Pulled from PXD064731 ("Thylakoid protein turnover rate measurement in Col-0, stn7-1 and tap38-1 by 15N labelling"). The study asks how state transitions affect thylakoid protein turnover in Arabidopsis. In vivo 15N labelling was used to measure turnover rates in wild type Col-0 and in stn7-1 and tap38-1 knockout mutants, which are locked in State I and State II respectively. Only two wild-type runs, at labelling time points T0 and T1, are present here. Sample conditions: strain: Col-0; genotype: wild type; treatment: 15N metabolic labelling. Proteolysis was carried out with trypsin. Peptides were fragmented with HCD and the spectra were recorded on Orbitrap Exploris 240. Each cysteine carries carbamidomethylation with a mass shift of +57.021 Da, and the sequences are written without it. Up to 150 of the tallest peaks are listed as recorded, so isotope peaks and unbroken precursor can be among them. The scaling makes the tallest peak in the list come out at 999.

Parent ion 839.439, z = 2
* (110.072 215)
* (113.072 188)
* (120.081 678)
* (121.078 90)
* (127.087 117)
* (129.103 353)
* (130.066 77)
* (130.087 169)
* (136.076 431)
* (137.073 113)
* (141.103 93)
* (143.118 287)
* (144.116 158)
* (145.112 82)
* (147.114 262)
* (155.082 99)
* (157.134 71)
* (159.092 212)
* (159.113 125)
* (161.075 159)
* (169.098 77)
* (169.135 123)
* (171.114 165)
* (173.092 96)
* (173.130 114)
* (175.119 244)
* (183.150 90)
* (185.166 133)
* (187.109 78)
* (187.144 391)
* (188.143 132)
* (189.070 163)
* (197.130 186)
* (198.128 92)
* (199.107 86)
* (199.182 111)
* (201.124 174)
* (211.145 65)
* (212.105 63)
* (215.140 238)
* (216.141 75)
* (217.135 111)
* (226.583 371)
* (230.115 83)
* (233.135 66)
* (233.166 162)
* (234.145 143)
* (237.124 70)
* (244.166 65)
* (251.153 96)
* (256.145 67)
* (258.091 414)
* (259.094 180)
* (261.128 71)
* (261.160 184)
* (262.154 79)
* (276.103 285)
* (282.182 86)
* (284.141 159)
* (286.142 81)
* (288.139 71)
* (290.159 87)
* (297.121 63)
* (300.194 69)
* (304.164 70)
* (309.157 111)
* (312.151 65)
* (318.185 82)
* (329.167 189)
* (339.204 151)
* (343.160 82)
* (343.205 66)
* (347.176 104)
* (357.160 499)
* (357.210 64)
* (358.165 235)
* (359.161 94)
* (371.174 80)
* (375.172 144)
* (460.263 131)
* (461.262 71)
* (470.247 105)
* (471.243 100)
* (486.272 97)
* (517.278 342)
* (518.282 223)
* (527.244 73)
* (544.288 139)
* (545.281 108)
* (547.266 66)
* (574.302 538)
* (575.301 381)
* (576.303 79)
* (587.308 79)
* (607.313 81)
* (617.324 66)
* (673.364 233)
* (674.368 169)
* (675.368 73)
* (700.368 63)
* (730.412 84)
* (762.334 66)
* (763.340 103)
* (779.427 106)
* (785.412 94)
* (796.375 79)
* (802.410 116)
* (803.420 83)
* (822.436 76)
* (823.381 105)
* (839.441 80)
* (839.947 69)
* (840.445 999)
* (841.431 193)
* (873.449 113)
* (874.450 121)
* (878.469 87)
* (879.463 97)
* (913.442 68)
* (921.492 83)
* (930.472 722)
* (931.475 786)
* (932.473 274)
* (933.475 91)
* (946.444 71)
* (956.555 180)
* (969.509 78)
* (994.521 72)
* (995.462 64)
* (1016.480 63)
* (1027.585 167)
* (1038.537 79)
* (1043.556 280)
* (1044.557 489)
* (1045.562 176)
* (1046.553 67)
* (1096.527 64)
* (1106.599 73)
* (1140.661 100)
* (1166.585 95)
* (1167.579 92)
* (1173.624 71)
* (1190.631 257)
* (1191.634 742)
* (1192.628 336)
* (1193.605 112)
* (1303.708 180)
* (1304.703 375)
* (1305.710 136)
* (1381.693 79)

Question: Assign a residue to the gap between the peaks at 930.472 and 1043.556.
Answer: Here the gap is 113.084, a match for leucine or isoleucine (L/I) with its residue mass of 113.084.

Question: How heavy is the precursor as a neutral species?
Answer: Result 1676.863 Da; calc: (m/z − 1.00728) × 2.

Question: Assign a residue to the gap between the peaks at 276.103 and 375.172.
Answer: The two peaks differ by 99.069; this matches valine (V), residue mass 99.068.

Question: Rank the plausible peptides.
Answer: GMSVIFIGAEVGPWSK, probability 99%

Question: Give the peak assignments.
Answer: 147.114 -> y1 | 234.145 -> y2 | 517.278 -> y4 | 574.302 -> y5 | 673.364 -> y6 | 802.410 -> y7 | 873.449 -> y8 | 930.472 -> y9 | 1043.556 -> y10 | 1190.631 -> y11 | 1303.708 -> y12 | 189.070 -> b2 | 276.103 -> b3 | 375.172 -> b4 | 129.103 -> y1-H2O | 130.087 -> y1-NH3 | 913.442 -> y9-NH3 | 587.308 -> y11-NH3^2 | 258.091 -> b3-H2O | 357.160 -> b4-H2O | 470.247 -> b5-H2O | 617.324 -> b6-H2O | 161.075 -> a2 | 347.176 -> a4 | 839.441 -> precursor^2 | 282.182 -> internal SVI-H2O | 286.142 -> internal EVG | 300.194 -> internal SVI | 318.185 -> internal FIG | 371.174 -> internal PWS | 120.081 -> Imm-F | 159.092 -> Imm-W | 259.094 -> b3-H2O 13C | 358.165 -> b4-H2O 13C | 518.282 -> y4 13C | 575.301 -> y5 13C | 576.303 -> y5 13C2 | 674.368 -> y6 13C | 675.368 -> y6 13C2 | 803.420 -> y7 13C | 839.947 -> precursor^2 13C | 874.450 -> y8 13C | 931.475 -> y9 13C | 932.473 -> y9 13C2 | 933.475 -> y9 13C3

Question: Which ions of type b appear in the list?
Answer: b2, b3 and b4.

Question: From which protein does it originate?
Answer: Granule-bound starch synthase 1, chloroplastic/amyloplastic (GBSS1, Q9MAQ0), residues 83 to 98; number of other genes with the same peptide: 1.